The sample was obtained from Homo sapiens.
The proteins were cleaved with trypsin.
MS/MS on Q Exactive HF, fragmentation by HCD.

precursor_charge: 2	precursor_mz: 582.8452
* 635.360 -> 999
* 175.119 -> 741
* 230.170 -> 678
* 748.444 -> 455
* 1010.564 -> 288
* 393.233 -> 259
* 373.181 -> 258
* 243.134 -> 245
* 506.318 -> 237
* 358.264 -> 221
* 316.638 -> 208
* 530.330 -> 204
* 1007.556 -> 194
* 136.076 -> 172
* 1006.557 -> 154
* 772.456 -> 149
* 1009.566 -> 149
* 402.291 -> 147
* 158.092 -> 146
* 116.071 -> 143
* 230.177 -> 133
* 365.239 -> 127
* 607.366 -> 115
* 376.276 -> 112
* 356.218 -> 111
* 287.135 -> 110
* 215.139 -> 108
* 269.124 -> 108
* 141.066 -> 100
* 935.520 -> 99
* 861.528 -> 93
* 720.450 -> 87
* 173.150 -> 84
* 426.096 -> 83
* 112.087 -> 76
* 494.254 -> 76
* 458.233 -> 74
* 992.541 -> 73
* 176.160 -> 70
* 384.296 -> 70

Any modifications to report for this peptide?
Yes. To report: a TMT 6/10/11-plex tag on the N-terminus.

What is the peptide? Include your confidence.
[TMT6plex]-YLELLER
Conf.: very high, 99%
Next best: none found

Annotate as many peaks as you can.
- 112.087: imm(R-NH3)
- 136.076: imm(Y)
- 158.092: y_1-NH3
- 175.119: y_1
- 215.139: LE-CO internal
- 230.170: whole tag
- 243.134: LE internal
- 287.135: y_2-NH3
- 356.218: LEL internal
- 365.239: a_1
- 393.233: b_1
- 506.318: b_2
- 530.330: y_4
- 607.366: a_3
- 635.360: b_3
- 720.450: a_4
- 748.444: b_4
- 772.456: y_6
- 861.528: b_5

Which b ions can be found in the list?
b1, b2, b3, b4 and b5.